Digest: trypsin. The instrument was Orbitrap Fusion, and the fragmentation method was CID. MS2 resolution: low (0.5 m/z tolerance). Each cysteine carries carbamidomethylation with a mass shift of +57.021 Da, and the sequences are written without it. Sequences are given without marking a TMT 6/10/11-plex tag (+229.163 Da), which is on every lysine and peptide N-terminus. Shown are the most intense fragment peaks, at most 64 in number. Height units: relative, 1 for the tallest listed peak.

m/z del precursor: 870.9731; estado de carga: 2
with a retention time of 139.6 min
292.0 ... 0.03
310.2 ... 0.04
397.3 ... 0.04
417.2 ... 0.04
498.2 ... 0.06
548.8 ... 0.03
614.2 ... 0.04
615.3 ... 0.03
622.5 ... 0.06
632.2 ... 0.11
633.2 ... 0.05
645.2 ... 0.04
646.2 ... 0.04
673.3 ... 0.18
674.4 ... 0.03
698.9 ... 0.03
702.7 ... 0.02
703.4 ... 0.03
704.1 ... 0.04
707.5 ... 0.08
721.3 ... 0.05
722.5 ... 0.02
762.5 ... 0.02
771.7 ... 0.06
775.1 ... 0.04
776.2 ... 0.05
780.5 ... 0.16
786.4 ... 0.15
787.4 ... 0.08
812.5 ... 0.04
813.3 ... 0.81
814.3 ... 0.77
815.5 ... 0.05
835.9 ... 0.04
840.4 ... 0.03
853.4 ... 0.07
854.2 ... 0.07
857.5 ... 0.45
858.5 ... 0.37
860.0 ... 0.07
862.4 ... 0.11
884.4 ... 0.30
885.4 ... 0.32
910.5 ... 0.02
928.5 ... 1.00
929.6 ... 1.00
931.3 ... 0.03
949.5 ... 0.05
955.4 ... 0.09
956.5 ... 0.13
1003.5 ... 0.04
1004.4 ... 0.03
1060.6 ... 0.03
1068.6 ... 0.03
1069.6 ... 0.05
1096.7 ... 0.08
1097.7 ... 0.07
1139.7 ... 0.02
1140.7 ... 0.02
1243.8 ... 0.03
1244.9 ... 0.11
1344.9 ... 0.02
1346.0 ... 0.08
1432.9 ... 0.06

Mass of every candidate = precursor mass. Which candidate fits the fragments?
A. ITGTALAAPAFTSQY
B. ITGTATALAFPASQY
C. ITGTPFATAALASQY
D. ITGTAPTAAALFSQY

A, ITGTALAAPAFTSQY.

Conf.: near certain
Assignments:
| m/z | ion |
|---|---|
| 928.5 | b8 |
| 813.3 | y7 |
| 857.5 | b7 |
| 884.4 | y8 |
| 673.3 | b5 |
| 786.4 | b6 |
| 955.4 | y9 |
| 787.4 | b6 isotope |
| 1096.7 | b10 |
| 1097.7 | b10 isotope |
| 498.2 | y4 |
| 645.2 | y5 |
| 310.2 | y2 |
| 674.4 | b5 isotope |
| 1243.8 | b11 |
| 292.0 | y2-H2O |
| 910.5 | b8-H2O |
| 1344.9 | b12 |